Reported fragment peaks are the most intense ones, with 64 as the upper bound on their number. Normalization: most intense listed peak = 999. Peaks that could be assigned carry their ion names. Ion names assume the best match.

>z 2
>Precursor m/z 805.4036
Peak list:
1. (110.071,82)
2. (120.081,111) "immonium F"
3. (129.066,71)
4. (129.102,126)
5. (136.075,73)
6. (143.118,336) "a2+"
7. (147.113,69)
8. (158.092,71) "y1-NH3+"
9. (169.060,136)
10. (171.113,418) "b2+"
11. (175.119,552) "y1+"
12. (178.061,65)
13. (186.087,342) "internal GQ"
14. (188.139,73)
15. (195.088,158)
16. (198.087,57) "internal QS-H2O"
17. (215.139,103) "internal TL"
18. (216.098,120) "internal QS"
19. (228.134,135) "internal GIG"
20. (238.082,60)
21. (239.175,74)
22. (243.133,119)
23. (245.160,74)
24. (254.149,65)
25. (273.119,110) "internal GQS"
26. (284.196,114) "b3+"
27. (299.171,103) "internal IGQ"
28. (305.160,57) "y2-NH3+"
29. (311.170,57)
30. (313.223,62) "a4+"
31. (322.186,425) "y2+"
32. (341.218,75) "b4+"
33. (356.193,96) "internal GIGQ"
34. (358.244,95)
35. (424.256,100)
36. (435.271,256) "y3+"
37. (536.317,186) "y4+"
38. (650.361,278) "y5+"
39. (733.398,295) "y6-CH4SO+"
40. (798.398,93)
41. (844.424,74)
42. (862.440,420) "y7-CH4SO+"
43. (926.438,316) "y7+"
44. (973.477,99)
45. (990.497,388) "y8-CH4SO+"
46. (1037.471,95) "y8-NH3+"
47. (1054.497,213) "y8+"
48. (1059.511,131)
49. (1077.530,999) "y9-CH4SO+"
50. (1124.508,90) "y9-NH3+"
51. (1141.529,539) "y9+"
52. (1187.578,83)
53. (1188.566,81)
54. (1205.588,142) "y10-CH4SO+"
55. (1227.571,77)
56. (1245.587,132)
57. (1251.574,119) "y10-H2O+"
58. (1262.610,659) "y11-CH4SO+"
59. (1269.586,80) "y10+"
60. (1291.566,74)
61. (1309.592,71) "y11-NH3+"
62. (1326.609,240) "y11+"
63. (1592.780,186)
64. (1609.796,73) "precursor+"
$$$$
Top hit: LGIGQSQEM(+15.99)NTLFR
Conf.: very strong
Modifications: oxidation on M9
Calculated mass: 1608.7930 Da
Error: -0.2 ppm
Bond coverage: 11 of 13
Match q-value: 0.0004
Observed mass: 1608.793 Da
Residues the ladder does not order: L1-G2, E8-M9

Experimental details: Species in the dataset: Spodoptera frugiperda and Trichoplusia ni. Conditions of this sample: strain: Sf21; material: cells; extract: tryptic peptides, high pH reversed-phase prefractionated; method: MaxQuant Andromeda peak list, HCD FTMS. Enzyme: trypsin. These are deconvoluted peaks, so an ion of higher charge, the precursor included, can appear at its 1+ m/z.